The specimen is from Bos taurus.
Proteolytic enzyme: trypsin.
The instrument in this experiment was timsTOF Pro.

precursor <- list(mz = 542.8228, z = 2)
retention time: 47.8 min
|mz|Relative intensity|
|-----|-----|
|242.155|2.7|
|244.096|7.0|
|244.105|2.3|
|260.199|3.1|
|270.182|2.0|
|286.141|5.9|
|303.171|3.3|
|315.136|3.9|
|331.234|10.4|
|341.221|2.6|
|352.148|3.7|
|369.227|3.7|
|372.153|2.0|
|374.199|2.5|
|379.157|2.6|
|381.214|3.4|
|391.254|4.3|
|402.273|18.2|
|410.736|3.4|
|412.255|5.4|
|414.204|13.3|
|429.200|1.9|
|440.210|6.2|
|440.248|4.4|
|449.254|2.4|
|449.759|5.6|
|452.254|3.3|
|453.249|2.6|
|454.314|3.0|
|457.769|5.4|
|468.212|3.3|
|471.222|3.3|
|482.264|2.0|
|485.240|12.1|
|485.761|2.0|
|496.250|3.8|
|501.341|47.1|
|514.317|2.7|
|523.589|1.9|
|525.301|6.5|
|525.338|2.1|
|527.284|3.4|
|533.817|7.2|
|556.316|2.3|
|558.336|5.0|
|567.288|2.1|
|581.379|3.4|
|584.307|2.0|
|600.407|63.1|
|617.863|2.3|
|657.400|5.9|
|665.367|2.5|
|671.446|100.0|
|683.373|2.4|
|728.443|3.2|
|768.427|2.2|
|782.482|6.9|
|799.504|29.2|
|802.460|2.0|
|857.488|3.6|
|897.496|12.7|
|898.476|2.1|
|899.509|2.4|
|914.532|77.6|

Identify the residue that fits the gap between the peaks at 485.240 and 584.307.
Delta = 99.067; match: valine (V) (residue mass 99.068).

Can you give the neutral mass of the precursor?
(m/z − 1.00728) × 2 = 1083.631 Da.

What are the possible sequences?
GIDQAVVAALK
How sure: 99%

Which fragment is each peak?
| m/z | ion |
|---|---|
| 244.096 | int. DQ |
| 260.199 | y2 |
| 270.182 | int. AVV |
| 286.141 | b3 |
| 331.234 | y3 |
| 341.221 | int. AVVA |
| 402.273 | y4 |
| 414.204 | b4 |
| 449.254 | y9-NH3(2+) |
| 457.769 | y9(2+) |
| 468.212 | b5-NH3 |
| 485.240 | b5 |
| 501.341 | y5 |
| 514.317 | y10(2+) |
| 533.817 | parent-H2O(2+) |
| 567.288 | b6-NH3 |
| 584.307 | b6 |
| 600.407 | y6 |
| 665.367 | b7-H2O |
| 671.446 | y7 |
| 683.373 | b7 |
| 782.482 | y8-NH3 |
| 799.504 | y8 |
| 897.496 | y9-NH3 |
| 914.532 | y9 |

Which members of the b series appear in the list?
b3, b4, b5, b6 and b7.

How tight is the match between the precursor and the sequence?
Error in ppm: +2.1 (calculated m/z 542.8217).

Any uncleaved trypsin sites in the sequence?
No.